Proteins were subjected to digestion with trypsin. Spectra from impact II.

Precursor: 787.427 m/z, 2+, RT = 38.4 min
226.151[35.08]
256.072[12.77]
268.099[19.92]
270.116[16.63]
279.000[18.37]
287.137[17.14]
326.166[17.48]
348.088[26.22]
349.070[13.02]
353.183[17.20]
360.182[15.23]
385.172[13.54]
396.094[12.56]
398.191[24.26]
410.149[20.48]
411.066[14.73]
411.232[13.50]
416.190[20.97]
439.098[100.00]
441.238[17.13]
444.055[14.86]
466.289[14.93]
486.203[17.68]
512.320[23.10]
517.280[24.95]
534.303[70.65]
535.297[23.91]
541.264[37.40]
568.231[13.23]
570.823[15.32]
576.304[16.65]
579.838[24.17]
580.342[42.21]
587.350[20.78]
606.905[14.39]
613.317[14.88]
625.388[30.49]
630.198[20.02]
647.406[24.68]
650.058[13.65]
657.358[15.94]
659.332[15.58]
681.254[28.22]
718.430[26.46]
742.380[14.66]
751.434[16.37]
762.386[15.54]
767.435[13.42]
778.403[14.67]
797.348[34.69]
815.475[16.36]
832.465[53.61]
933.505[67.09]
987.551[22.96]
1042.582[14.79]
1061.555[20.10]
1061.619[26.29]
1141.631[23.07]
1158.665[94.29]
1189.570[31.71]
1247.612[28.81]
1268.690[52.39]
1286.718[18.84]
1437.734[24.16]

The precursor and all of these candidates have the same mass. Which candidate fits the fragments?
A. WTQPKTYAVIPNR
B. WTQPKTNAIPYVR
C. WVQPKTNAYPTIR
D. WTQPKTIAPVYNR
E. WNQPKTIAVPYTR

B
Matching b and y ions: 8 for A, 10 for B, 0 for C, 8 for D and 0 for E.

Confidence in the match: 99%
Labelled peaks: y10 1158.665, y4 534.303, y8 933.505, y7 832.465, y11-H2O 1268.690, y6 718.430, y9 1061.619, y4-NH3 517.280, y10^2+ 579.838, y10-NH3 1141.631, b3 416.190, y11 1286.718, int TNA 287.137, y10-H2O^2+ 570.823, b6 742.380